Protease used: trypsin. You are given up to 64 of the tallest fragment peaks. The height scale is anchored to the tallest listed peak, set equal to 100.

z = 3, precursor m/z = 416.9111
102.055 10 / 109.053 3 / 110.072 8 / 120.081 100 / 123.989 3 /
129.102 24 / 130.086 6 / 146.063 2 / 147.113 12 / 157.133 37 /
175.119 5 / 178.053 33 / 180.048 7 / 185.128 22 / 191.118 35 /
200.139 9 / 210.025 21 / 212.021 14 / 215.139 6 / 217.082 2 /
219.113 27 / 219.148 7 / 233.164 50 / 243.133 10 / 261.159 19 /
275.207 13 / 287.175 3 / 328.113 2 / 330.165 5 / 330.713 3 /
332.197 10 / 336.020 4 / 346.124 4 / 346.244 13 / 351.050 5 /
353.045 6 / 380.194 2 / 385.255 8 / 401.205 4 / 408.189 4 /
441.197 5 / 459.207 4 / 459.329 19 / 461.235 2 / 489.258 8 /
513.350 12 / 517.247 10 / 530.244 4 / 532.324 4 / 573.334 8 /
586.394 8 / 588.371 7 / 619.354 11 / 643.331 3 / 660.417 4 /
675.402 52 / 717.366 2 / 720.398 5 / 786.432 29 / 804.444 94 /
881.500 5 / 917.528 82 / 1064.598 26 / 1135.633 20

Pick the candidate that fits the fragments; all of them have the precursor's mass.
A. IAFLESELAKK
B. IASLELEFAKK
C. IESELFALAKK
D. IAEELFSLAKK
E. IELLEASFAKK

Candidate A, IAFLESELAKK.

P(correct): 99%
Annotation: 102.055 is Imm-E, 120.081 is Imm-F, 129.102 is y1-H2O, 130.086 is y1-NH3, 147.113 is y1, 157.133 is a2, 185.128 is b2, 191.118 is internal-AF-CO, 200.139 is internal-AK, 215.139 is internal-LE-CO, 217.082 is internal-ES, 219.113 is internal-AF, 233.164 is internal-FL-CO, 243.133 is internal-LE, 261.159 is internal-FL, 275.207 is y2, 328.113 is internal-ESE-H2O, 330.165 is internal-LES, 332.197 is b3, 346.124 is internal-ESE, 346.244 is y3, 401.205 is internal-SELA, 459.207 is internal-LESE, 459.329 is y4, 588.371 is y5, 675.402 is y6, 786.432 is y7-H2O, 804.444 is y7, 917.528 is y8, 1064.598 is y9, 1135.633 is y10